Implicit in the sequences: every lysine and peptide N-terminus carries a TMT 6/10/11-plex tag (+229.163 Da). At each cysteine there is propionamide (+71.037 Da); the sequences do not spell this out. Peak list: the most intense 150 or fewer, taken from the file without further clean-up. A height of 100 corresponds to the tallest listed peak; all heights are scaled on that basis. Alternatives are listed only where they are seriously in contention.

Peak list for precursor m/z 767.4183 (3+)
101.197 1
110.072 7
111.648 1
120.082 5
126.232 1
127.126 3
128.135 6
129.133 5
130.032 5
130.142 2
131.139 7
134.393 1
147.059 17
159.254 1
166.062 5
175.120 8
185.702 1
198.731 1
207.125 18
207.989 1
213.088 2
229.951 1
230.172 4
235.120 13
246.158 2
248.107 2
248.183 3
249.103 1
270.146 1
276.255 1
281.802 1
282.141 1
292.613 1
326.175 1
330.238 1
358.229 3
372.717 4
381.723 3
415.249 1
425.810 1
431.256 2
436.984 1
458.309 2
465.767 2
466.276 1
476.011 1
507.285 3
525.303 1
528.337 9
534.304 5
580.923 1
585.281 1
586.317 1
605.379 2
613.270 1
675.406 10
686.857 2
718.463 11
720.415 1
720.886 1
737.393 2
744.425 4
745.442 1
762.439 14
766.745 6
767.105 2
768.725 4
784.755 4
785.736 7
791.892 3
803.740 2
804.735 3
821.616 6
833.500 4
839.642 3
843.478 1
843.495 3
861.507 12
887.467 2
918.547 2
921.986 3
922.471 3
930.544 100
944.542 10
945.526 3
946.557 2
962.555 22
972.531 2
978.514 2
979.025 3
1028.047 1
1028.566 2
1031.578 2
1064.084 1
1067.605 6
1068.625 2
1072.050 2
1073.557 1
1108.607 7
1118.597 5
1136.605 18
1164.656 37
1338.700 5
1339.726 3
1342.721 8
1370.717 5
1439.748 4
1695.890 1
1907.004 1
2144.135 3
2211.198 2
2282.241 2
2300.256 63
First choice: QGIFSVTCPHPDIFLVAR
Certainty: 99%
PTMs: only the fixed ones
Formula: C103[13C]4H167N26[15N]O27S
Calculated mass: 2299.2350 Da
Mass error: -0.8 ppm
Intensity explained: 76%
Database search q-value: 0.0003
From protein: Dedicator of cytokinesis protein 9 (Dock9, Q8BIK4)
Residues the ladder does not order: none
Annotation: 930.544 is y8; 2300.256 is precursor; 1164.656 is y10; 962.555 is b7; 207.125 is internal PH-CO; 1136.605 is b8; 762.439 is b5; 235.120 is internal PH; 861.507 is b6; 718.463 is y6; 944.542 is b7-H2O; 675.406 is b4; 528.337 is b3; 175.120 is y1; 1342.721 is a10; 131.139 is reporter; 110.072 is H immonium; 1108.607 is a8; 128.135 is reporter; 1067.605 is y9; 1370.717 is b10; 1338.700 is y11; 120.082 is F immonium; 534.304 is y9^2; 129.133 is reporter; 1118.597 is b8-H2O; 744.425 is b5-H2O; 833.500 is y7; 1439.748 is y12; 230.172 is tag ion; 945.526 is b7-NH3; 791.892 is b12^2; 358.229 is b1; 127.126 is reporter; 843.495 is b6-H2O; 921.986 is b14^2; 246.158 is y2; 130.142 is reporter; 978.514 is b15^2; 605.379 is y5; 458.309 is y4; 213.088 is internal PD; 1695.890 is b13; 1028.047 is b16^2; 415.249 is b2; 330.238 is a1; 326.175 is internal PDI; 525.303 is y9-H2O^2

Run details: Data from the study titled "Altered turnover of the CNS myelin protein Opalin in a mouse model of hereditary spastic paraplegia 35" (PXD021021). Material from Mus musculus was analysed. The study asks how loss of fatty acid 2-hydroxylase (FA2H), the cause of spastic paraplegia 35, changes the protein make-up of central nervous system myelin. Brain myelin from wild-type and FA2H knockout mice aged 6, 13 and 17 months was compared by TMT-labelled quantitative proteomics. Myelin purified from brain by sucrose gradient; acetone precipitation, DTT reduction, acrylamide alkylation, trypsin digestion, TMTsixplex labelling, OFFGEL fractionation (12 fractions), StageTip desalting; Easy-nLC C18 60 min gradient, Orbitrap Velos HCD top10. Experimental condition: material: brain myelin; mixed conditions: wild type and FA2H knockout at 6, 13 and 17 months. Enzyme: trypsin. Note that the instrument was LTQ Orbitrap Velos. Peaks come from MaxQuant's processed lists, in which most multiply charged fragments are given as 1+.